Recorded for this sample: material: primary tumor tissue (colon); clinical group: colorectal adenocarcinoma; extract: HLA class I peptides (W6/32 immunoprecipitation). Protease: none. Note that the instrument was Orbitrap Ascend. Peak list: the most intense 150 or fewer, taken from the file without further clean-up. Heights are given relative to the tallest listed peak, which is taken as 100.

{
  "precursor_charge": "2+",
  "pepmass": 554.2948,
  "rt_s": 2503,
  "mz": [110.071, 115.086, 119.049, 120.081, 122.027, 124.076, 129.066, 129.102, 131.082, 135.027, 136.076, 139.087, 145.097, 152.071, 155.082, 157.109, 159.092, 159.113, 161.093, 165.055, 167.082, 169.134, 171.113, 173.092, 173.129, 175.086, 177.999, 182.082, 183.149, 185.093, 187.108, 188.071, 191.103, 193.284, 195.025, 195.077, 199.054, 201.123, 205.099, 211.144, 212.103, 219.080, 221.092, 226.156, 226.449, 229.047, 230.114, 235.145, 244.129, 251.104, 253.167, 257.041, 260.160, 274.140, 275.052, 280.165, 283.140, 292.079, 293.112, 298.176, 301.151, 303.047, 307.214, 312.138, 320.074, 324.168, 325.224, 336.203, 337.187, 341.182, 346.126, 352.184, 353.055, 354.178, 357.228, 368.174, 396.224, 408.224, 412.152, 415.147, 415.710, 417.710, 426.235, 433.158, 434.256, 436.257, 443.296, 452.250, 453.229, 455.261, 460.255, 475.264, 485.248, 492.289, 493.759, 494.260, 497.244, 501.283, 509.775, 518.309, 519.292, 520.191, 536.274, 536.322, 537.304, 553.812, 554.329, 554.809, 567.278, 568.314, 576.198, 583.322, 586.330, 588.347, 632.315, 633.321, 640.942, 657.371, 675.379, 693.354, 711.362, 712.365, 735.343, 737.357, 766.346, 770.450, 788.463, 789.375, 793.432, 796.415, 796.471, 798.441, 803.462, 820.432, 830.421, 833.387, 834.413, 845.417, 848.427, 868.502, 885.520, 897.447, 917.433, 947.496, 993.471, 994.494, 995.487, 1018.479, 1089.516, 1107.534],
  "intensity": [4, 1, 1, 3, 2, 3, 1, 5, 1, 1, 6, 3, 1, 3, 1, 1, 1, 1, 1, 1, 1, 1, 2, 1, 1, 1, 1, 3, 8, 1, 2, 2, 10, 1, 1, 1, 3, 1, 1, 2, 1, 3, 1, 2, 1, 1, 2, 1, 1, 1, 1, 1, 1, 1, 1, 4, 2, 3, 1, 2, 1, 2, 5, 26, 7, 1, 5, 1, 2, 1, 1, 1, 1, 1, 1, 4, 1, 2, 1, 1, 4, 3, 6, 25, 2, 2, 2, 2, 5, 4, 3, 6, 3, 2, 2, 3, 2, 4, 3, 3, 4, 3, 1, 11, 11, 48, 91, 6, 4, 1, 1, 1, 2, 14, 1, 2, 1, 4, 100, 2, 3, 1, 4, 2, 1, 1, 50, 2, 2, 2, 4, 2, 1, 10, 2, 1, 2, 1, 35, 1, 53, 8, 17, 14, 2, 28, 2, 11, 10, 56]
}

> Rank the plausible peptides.
1. LPGQEVSHVAA (95%)

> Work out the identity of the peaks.
b8+ = 848.427, y10+ = 994.494, b9+ = 947.496, a8+ = 820.432, a2+ = 183.149, y9+ = 897.447, immonium H = 110.071, b8-H2O++ = 415.710, b10++ = 509.775, b7+ = 711.362, b8-H2O+ = 830.421, b2+ = 211.144, b7-H2O+ = 693.354, b7+ iso1 = 712.365, y2+ = 161.093, y6+ = 583.322, y3+ = 260.160, b4+ = 396.224

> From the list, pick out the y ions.
y2, y3, y6, y9 and y10.